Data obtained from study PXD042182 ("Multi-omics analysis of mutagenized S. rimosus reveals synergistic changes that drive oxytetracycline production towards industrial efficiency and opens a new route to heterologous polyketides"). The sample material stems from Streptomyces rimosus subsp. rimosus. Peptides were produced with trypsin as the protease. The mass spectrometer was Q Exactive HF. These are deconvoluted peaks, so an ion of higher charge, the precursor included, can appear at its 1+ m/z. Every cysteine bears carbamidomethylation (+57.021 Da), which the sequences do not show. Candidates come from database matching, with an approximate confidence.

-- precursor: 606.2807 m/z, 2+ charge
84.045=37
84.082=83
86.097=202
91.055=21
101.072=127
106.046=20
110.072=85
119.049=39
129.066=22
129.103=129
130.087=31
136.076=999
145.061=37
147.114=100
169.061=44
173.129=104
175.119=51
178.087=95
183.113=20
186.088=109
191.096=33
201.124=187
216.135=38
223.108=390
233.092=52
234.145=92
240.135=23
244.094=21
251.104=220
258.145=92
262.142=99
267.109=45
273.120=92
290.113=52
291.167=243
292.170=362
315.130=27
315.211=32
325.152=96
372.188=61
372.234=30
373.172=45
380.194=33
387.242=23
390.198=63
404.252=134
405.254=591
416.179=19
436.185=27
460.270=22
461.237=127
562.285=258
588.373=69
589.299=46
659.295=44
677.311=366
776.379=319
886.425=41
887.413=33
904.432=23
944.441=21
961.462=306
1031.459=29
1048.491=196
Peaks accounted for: imm. Q-NH3 at 84.045, imm. K-NH3 at 84.082, imm. Q at 101.072, y1-H2O at 129.103, y1-NH3 at 130.087, imm. Y at 136.076, SG internal at 145.061, y1 at 147.114, GQ internal at 186.088, a2 at 223.108, b2-H2O at 233.092, QD internal at 244.094, b2 at 251.104, y2 at 262.142, SGQ internal at 273.120, b3-H2O at 290.113, AQD internal at 315.130, y3-H2O at 372.188, y3-NH3 at 373.172, y3 at 390.198, DTAQ internal at 416.179, b4 at 436.185, y4 at 461.237, y5 at 562.285, y6-H2O at 659.295, y6 at 677.311, y7 at 776.379, y8-H2O at 886.425, y8-NH3 at 887.413, y8 at 904.432, y9-NH3 at 944.441, y9 at 961.462, y10-NH3 at 1031.459, y10 at 1048.491
Possible peptides: {"YSGQVDTAQDK": 0.99}
Modified residues: none
Formula: C50H78N14O21
Explained intensity: 61%
Backbone bonds with an ion: 10 of 10
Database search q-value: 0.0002
Source protein: Antitoxin (SRIMR7_35075, A0ABY3ZG11)
Location: 37-47
Organism: Streptomyces rimosus